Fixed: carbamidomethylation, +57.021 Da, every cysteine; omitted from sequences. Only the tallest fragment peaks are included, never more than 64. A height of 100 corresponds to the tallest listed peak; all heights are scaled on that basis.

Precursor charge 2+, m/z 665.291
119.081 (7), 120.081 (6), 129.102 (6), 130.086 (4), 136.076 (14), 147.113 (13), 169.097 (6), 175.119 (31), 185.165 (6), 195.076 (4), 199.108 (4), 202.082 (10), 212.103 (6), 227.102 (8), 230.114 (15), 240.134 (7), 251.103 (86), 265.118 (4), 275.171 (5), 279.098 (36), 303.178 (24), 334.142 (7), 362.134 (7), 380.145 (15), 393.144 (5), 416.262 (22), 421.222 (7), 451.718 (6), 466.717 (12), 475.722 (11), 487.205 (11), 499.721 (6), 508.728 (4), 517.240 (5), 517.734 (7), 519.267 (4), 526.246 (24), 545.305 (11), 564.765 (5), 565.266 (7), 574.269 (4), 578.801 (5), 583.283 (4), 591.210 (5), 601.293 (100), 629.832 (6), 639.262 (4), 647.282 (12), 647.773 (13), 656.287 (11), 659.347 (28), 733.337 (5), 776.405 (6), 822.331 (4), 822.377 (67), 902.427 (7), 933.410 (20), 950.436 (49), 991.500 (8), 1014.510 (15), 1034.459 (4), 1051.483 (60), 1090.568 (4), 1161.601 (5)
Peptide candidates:
* DYTQM[Dioxidation]NELQR - high
PTMs: dioxidation on M5
Formula: C53H84N16O22S
Intensity explained: 62%
Bonds covered: 8 of 9
Observed mass: 1328.567 Da
Fragment ions: {"136.08": "Imm-Y", "175.12": "y1", "212.10": "int(TQ-18)", "230.11": "int(TQ)", "251.10": "a2", "265.12": "int(YT)", "279.10": "b2", "303.18": "y2", "362.13": "b3-18", "380.15": "b3", "393.14": "int(TQM[Dioxidation])", "416.26": "y3", "466.72": "y7-18(2+)", "475.72": "y7(2+)", "517.24": "y8-18(2+)", "517.73": "y8-17(2+)", "526.25": "y8(2+)", "545.31": "y4", "656.29": "prec-18(2+)", "659.35": "y5", "822.38": "y6", "933.41": "y7-17", "950.44": "y7", "1034.46": "y8-17", "1051.48": "y8"}

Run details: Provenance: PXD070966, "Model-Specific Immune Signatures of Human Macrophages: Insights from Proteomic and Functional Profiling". Derived from Homo sapiens. Sample conditions: material: PBMC-derived macrophages; treatment: untreated; time: 48 h; medium: RPMI-1640 with 5% human serum and M-CSF. Peptides were generated by digestion with trypsin. Which instrument and fragmentation? Orbitrap Exploris 480 and HCD.